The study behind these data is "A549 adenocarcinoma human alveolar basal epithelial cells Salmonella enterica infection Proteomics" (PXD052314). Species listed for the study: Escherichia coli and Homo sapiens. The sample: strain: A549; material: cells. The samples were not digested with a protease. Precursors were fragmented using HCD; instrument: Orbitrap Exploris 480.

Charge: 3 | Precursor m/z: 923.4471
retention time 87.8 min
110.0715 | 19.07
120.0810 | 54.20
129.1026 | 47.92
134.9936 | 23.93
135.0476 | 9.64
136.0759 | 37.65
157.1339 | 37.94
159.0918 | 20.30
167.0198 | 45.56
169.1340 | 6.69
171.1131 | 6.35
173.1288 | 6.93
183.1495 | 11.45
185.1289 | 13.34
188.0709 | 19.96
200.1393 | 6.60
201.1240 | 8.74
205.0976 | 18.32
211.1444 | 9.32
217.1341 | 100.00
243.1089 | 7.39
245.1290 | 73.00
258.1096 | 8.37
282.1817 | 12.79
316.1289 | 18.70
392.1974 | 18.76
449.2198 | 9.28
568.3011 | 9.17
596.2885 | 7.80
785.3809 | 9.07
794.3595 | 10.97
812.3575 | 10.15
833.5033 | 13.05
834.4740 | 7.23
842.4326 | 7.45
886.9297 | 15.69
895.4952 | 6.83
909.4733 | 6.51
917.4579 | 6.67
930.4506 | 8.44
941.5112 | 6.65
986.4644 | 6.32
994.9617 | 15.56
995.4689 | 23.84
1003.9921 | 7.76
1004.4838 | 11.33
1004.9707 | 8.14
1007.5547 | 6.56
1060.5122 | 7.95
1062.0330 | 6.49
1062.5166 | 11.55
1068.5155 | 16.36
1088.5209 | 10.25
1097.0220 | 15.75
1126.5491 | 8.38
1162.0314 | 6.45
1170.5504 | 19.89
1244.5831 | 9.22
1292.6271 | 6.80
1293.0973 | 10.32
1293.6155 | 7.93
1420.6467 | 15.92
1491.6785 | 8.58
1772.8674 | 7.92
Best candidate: ALPFFGFSEPLAAPRHQYYNQEW (prob. 90%)
Elemental formula: C133H178N32O34
Mass error: +0.4 ppm
Measured neutral mass: 2767.319 Da
Order not shown by the fragments: A1-L2, S8-E9, P10-A12, P14-E22
Assignments:
- 205.0976: y(1)
- 1420.6467: y(10)
- 1491.6785: y(11)
- 1772.8674: y(14)
- 886.9297: y(14)++
- 994.9617: y(16)++
- 1068.5155: y(17)++
- 1097.0220: y(18)++
- 1170.5504: y(19)++
- 1292.6271: y(21)++
- 185.1289: b(2)
- 282.1817: b(3)
- 316.1289: y(2)-H2O
- 986.4644: y(16)-NH3++
- 1162.0314: y(19)-NH3++
- 157.1339: a(2)
- 917.4579: precursor-H2O+++
- 392.1974: internal PFF
- 449.2198: internal PFFG
- 596.2885: internal PFFGF
- 110.0715: imm H
- 120.0810: imm F
- 136.0759: imm Y
- 159.0918: imm W
- 995.4689: y(16)++ isotope